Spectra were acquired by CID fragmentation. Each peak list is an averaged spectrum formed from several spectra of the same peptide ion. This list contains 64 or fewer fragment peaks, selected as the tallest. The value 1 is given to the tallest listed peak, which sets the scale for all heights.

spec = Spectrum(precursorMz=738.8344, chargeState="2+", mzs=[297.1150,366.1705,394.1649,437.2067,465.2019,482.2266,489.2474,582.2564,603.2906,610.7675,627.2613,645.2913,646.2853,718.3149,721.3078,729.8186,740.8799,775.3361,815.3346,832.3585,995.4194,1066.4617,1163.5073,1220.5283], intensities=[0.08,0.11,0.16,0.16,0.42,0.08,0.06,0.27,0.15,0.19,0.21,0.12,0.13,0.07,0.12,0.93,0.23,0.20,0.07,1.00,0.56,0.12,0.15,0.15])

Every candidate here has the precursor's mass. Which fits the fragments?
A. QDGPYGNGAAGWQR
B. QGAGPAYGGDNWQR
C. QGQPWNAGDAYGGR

Choose B, QGAGPAYGGDNWQR.

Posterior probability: 99%
Assigned peaks: y3 +WQR (489.2474) | y4 +N (603.2906) | y5 +D (718.3149) | y6 +G (775.3361) | y7 +G (832.3585) | y8 +Y (995.4194) | y9 +A (1066.4617) | y10 +P (1163.5073) | y10^2 (582.2564) | y11 +G (1220.5283) | y11^2 (610.7675) | y12^2 +A (646.2853) | b6 (482.2266) | b7 +Y (645.2913) | y7-17 (815.3346) | b4-17 (297.1150) | b5-17 (394.1649) | b6-17 (465.2019) | p-18^2 (729.8186)